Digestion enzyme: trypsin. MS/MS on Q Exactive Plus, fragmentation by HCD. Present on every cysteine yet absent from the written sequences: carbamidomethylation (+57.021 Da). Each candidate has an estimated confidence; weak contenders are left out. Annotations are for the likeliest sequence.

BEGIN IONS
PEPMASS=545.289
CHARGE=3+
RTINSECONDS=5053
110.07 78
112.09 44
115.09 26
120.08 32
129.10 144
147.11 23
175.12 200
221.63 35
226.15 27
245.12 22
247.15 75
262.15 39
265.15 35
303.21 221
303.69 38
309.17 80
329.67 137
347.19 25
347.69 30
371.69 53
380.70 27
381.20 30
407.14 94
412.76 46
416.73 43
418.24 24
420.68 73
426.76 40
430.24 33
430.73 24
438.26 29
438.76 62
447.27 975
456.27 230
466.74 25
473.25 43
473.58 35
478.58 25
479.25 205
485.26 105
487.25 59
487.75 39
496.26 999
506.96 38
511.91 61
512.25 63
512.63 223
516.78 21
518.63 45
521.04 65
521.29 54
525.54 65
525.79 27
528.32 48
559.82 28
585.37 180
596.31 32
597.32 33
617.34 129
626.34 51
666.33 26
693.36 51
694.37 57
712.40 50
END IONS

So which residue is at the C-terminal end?
R = arginine.

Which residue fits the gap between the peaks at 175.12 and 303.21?
Gap 128.09: lysine (K), residue mass 128.09.

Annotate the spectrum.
{"y1 +R": 175.12, "y2 +K": 303.21, "y3 +D": 418.24, "b6^2": 381.20, "b7^2 +V": 430.73, "b11^2": 666.33, "b4-H3PO4^2": 247.15, "b5-H3PO4^2": 303.69, "b10-H3PO4^2": 559.82, "b11-H3PO4^2": 617.34, "precursor-H3PO4^3": 512.63, "R-NH3 immonium": 112.09}

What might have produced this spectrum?
RRPT[Phospho]LGVQLDDKR 0.99

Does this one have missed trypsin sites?
The enzyme failed to cut after R1 and K12, giving a count of 2.

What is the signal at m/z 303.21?
The peak at m/z 303.21 is the ion y2, which here means the last 2 residues (KR), charge 1+.